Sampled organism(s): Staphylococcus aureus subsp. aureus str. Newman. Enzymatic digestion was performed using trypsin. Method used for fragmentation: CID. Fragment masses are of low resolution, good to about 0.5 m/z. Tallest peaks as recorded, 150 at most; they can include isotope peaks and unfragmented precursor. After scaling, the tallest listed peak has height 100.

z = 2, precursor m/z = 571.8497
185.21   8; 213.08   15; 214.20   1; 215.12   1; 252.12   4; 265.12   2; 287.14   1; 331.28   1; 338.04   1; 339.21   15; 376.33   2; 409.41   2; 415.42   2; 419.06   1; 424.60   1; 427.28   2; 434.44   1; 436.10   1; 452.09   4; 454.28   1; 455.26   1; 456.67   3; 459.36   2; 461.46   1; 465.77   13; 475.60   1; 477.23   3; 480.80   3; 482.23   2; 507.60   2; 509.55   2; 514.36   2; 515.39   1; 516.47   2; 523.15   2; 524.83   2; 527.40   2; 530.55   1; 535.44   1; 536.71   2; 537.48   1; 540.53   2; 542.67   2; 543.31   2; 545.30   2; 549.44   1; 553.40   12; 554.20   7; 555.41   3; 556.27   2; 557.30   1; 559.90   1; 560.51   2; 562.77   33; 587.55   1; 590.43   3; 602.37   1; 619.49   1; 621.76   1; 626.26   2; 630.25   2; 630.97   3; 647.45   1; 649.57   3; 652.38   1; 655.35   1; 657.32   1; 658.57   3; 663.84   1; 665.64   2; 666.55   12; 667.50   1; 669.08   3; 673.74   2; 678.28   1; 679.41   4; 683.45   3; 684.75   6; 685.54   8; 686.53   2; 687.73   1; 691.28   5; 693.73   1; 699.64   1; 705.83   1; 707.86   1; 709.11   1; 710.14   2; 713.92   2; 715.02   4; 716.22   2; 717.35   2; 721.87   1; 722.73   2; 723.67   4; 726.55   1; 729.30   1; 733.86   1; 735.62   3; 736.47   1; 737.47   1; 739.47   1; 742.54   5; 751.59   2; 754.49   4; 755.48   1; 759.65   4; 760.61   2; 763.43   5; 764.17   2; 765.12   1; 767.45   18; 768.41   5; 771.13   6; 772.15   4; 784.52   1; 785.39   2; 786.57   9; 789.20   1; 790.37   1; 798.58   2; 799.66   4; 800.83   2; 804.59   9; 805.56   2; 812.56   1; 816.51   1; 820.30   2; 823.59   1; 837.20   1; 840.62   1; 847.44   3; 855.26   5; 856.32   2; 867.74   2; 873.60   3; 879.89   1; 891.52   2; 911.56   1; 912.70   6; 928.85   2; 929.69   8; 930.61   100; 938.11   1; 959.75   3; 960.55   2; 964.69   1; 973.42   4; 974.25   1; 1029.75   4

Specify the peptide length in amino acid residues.
It has 10 residues.

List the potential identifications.
IVYTLTLSPK[Label:13C(6)15N(2)]
Confidence in the match: 0.99

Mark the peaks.
185.21 [a2] | 213.08 [b2] | 252.12 [y2] | 339.21 [y3] | 376.33 [b3] | 465.77 [y8++] | 477.23 [b4] | 553.40 [y5] | 562.77 [precursor-H2O++] | 590.43 [b5] | 666.55 [y6] | 667.50 [y6 13C] | 767.45 [y7] | 768.41 [y7 13C] | 786.57 [b7-H2O] | 804.59 [b7] | 805.56 [b7 13C] | 873.60 [b8-H2O] | 891.52 [b8] | 930.61 [y8] | 1029.75 [y9]